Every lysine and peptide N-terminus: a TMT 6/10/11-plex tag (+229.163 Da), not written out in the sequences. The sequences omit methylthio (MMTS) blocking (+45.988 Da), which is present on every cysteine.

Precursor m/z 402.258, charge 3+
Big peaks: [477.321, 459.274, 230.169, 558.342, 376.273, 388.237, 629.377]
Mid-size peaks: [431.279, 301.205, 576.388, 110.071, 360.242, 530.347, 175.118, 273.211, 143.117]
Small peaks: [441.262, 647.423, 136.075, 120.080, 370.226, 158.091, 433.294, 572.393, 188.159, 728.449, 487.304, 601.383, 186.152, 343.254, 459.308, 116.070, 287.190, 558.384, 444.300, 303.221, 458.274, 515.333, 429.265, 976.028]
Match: ASAVAVTK - high
Chemical formula: C48[13C]8H99N11[15N]2O15
Calculated monoisotopic mass: 1203.7593 Da
Explained intensity: 85%
Bond coverage: 7 of 7
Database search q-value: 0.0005
Neutral mass: 1203.752 Da
Stretches of unproven order: none
Assignments: 230.169 [tag ion]; 273.211 [a1]; 301.205 [b1]; 360.242 [a2]; 370.226 [b2-18]; 376.273 [y1]; 388.237 [b2]; 431.279 [a3]; 441.262 [b3-18]; 459.274 [b3]; 459.308 [y2-18]; 477.321 [y2]; 530.347 [a4]; 558.342 [b4]; 576.388 [y3]; 601.383 [a5]; 629.377 [b5]; 647.423 [y4]; 728.449 [b6]

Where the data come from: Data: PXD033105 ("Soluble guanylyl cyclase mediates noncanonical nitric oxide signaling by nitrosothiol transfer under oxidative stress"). Organisms in this study: Mus musculus and Rattus norvegicus. The peptides come from proteins digested with trypsin. Recorded on Q Exactive HF.